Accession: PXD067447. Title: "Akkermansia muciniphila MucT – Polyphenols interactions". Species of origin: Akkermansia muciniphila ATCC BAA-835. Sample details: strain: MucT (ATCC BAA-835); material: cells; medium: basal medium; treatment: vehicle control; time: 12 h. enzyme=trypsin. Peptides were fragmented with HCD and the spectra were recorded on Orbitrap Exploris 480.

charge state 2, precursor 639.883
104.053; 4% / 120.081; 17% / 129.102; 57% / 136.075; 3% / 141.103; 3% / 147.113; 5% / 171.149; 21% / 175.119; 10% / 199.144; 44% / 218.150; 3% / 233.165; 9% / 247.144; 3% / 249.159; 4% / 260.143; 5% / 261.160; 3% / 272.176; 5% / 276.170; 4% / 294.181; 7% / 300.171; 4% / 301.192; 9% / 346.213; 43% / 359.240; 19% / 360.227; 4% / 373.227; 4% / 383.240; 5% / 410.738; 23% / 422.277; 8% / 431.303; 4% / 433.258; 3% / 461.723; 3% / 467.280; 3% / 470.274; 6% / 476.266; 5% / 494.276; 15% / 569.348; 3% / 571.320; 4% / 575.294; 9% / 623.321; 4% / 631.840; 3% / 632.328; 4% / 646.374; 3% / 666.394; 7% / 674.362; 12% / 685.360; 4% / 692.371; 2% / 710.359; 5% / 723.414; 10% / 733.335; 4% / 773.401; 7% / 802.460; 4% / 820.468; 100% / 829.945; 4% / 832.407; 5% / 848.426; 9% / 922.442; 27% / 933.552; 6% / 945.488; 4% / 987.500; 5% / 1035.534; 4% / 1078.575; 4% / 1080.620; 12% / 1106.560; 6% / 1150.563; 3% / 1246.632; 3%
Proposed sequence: VVFLPGPVSHVK
Conf.: 99%
Modifications: none
Molecular formula: C62H99N15O14
Matched intensity: 61%
Bonds covered: 8 of 11
Source protein: AMP-dependent synthetase and ligase (Amuc_1720, B2UMI2)
Location: 90-101
Organism: Akkermansia muciniphila
Measured neutral mass: 1277.751 Da
Order not shown by the fragments: P7-V8, H10-V11
Explained peaks: F immonium = 120.081, y1-H2O = 129.102, y1 = 147.113, a2 = 171.149, b2 = 199.144, internal FL-CO = 233.165, internal VF = 247.144, internal FL = 261.160, b3 = 346.213, internal VFL = 360.227, y3 = 383.240, y8²⁺ = 410.738, y9²⁺ = 467.280, y4 = 470.274, internal PGPVSH = 575.294, y6 = 666.394, y7 = 723.414, y8-H2O = 802.460, y8 = 820.468, y9 = 933.552, y10 = 1080.620
Further peaks fit a co-eluting peptide: MKIWLDGKLVEQEEAK (3+, m/z 639.68): y2 = 218.150, b2 = 260.143, b3 = 373.227, y6 = 733.335, y7 = 832.407, y8 = 945.488